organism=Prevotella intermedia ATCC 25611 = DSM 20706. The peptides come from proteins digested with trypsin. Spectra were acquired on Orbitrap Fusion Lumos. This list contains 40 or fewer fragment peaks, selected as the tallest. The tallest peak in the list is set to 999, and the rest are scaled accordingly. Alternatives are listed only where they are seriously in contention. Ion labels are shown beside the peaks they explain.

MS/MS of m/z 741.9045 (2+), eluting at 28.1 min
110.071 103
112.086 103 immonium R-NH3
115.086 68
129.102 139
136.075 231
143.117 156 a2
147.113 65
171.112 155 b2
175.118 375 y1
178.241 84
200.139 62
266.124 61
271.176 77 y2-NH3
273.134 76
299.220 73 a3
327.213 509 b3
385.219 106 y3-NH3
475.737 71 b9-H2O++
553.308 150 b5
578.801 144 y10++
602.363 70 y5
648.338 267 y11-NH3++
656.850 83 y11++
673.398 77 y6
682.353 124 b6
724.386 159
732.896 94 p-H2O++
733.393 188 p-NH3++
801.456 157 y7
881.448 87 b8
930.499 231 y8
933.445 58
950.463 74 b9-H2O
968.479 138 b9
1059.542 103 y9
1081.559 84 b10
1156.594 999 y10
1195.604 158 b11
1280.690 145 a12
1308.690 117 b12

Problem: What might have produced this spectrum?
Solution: GLRPEEQASINIR
Conf.: very strong
Alternative assignments: -